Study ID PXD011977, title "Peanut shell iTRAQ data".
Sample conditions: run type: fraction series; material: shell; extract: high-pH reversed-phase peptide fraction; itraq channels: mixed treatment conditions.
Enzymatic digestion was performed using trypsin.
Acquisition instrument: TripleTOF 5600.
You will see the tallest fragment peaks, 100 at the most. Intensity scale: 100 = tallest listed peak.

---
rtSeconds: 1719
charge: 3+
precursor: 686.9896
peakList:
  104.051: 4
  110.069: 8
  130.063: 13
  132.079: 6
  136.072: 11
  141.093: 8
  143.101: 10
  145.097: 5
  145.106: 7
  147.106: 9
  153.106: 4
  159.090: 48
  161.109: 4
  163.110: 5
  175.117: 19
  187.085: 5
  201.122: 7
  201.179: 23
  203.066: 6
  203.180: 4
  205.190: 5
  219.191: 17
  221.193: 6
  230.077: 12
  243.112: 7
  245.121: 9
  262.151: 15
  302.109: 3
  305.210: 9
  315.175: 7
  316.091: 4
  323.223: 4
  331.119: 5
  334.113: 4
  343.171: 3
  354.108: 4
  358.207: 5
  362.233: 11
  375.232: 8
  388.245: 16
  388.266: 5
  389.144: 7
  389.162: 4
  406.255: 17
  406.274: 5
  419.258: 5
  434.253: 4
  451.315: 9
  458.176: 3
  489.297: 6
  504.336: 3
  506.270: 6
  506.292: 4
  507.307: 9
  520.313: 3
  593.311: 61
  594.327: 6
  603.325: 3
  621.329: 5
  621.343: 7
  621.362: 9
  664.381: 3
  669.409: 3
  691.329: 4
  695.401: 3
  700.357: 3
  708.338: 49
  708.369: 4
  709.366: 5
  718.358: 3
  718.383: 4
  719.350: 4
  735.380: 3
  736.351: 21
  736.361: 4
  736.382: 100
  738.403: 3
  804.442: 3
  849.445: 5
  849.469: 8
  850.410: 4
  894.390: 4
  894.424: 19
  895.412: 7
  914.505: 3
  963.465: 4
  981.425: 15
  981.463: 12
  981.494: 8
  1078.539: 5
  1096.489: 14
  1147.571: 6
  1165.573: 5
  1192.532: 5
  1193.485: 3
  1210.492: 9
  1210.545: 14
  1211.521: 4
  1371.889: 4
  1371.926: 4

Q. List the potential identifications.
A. [+304.2054]-TTNDINDSWDSMISR (confidence 99%)

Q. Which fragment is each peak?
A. y1 at 175.117, y2 at 262.151, y3 at 375.232, y4 at 506.270, y5 at 593.311, y6 at 708.338, y7 at 894.424, y8 at 981.463, y9 at 1096.489, y10 at 1210.492, b1 at 406.255, b2 at 507.307, b3 at 621.343, b4 at 736.382, b5 at 849.469, b7 at 1078.539, b8 at 1165.573, y2-NH3 at 245.121, y3-NH3 at 358.207, y10-H2O at 1192.532, y10-NH3 at 1193.485, b2-H2O at 489.297, b4-H2O at 718.358, b4-NH3 at 719.350, b8-H2O at 1147.571, int. DS at 203.066, int. ND at 230.077, imm M at 104.051, imm W at 159.090

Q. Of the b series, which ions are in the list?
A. b1, b2, b3, b4, b5, b7 and b8.

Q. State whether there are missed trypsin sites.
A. None present.

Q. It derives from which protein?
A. Alpha-galactosidase (Ahy_A10g050066, A0A445B8K1), residues 225 to 239 (shared; other genes: 1).

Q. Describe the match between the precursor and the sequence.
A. Since the calculated m/z is 686.9950, the error works out to -7.8 ppm.